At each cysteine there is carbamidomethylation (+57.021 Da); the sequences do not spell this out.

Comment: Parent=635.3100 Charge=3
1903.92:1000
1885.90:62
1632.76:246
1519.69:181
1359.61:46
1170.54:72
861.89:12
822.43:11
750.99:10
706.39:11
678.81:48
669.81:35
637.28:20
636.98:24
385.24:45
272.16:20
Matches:
1. GK[hydroxyisobutyryl]LYWSDHGTDSGVPAK (confidence 0.40)
Precursor neutral mass: 1902.908 Da
Fragment ions:
1903.92:1000 p
1885.90:62 ?
1632.76:246 y15
1519.69:181 y14
1359.61:46 ?
1170.54:72 y12
861.89:12 ?
822.43:11 ?
750.99:10 ?
706.39:11 ?
678.81:48 y13^2+
669.81:35 y13-18^2+
637.28:20 ?
636.98:24 ?
385.24:45 b3
272.16:20 b2

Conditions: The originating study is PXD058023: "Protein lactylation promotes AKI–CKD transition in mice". Organism: Mus musculus. The enzyme used for digestion was trypsin. Mass spectrometer: timsTOF Pro. The software merged each recognised isotope cluster into one peak at charge 1.